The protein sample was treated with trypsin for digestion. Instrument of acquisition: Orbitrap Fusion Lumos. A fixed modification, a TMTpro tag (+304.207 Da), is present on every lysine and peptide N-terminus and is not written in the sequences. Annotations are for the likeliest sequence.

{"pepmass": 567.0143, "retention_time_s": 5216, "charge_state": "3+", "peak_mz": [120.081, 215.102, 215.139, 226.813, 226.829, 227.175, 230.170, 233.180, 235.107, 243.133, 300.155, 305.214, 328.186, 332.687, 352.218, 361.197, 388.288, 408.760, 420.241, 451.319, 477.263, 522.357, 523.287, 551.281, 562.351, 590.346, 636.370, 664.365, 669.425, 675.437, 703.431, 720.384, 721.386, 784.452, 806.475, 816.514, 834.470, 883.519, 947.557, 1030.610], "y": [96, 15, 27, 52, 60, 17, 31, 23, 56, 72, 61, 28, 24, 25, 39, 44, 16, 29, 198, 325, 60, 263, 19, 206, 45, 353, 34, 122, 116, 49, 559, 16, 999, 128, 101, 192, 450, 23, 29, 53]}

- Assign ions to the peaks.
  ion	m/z
imm. F	120.081
int VD	215.102
int IL	227.175
cleaved tag	305.214
int LVD	328.186
b1	420.241
y1	451.319
b2	477.263
y2	522.357
a3	562.351
b3	590.346
y3	669.425
a4	675.437
b4	703.431
y4	784.452
b5	816.514
y5	883.519
b7	1030.610

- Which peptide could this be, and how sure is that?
  N[+0.9840]GILLVDFAK (confidence 99%)

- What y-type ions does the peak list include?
  y1, y2, y3, y4 and y5.

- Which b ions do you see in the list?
  b1, b2, b3, b4, b5 and b7.